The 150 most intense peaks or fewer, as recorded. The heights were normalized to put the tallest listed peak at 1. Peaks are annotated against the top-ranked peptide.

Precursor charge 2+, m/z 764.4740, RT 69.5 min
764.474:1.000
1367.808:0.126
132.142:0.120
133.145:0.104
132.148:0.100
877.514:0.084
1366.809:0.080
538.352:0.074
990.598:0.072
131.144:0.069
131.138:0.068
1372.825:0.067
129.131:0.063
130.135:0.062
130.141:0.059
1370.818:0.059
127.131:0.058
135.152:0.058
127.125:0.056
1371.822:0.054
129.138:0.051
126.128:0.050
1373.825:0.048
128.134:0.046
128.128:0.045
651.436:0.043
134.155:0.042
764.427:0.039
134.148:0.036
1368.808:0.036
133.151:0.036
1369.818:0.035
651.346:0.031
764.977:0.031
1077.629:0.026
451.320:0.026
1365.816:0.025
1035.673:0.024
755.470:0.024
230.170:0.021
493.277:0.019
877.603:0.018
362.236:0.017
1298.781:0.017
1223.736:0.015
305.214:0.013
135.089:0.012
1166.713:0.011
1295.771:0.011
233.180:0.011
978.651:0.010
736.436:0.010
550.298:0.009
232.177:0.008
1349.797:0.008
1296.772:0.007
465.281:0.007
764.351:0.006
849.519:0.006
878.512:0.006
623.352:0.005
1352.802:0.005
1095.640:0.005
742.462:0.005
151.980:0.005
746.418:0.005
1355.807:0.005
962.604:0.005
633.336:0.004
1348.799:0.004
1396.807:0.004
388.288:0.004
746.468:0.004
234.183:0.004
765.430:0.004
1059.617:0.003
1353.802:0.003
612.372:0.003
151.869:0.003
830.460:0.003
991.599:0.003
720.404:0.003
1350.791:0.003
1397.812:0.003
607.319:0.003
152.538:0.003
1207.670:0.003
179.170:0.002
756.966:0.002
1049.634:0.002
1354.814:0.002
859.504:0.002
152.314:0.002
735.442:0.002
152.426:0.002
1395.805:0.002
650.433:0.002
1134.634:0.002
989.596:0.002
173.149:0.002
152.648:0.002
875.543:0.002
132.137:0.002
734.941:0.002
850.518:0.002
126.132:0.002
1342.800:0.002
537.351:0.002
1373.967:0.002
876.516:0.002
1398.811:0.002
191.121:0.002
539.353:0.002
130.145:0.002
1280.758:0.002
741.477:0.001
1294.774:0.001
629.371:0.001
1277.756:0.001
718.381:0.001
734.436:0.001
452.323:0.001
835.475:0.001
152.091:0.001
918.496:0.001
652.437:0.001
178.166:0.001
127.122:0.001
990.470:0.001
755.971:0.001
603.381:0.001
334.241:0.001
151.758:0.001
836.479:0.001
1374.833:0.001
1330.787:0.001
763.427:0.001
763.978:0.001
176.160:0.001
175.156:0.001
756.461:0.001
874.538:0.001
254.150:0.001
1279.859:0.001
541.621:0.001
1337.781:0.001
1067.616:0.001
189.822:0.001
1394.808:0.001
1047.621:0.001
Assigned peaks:
y1 +K(tmtpro) 451.320
y2 +S 538.352
y3 +I 651.436
y5 +LL 877.603
y6 +T 978.651
y7 +G 1035.673
y8 +M 1166.713
b1 +(tmtpro)-G 362.236
b2 +M 493.277
b3 +G 550.298
b4 +T 651.346
b6 +LL 877.514
b7 +I 990.598
b8 +S 1077.629
b4-18 633.336
b5-18 746.418
b6-18 859.504
b8-18 1059.617
a1 334.241
a2 465.281
a4 623.352
a6 849.519
a7 962.604
a8 1049.634
p-18^2 755.470
p^2 764.474
intact tag 305.214
reporter ion 126.128
reporter ion 126.132
reporter ion 127.122
reporter ion 127.125
reporter ion 127.131
reporter ion 128.128
reporter ion 128.134
reporter ion 129.131
reporter ion 129.138
reporter ion 130.135
reporter ion 130.141
reporter ion 130.145
reporter ion 131.138
reporter ion 131.144
reporter ion 132.137
reporter ion 132.142
reporter ion 132.148
reporter ion 133.145
reporter ion 133.151
reporter ion 134.148
reporter ion 134.155
reporter ion 135.152
y1 isotope 452.323
y2 isotope 539.353
y3 isotope 652.437
p-18^2 isotope 755.971
p^2 isotope 764.977
a6 isotope 850.518
b6 isotope 878.512
b7 isotope 991.599
Peptide matches: {"(tmtpro)-GMGTLLISK(tmtpro)": "99%"}
Monoisotopic mass: 1526.9351 Da | Mass error: -1.1 ppm | Intensity explained: 76% | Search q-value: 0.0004 | Measured neutral mass: 1526.933 Da | Specificity: one end was not made by the enzyme | Order taken from the database: none

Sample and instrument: Source organism: Mus musculus. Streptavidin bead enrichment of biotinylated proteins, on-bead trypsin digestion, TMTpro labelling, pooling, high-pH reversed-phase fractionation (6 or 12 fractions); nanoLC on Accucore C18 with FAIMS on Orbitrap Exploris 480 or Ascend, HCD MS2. Digestion enzyme: trypsin. Note that fragmentation was by HCD.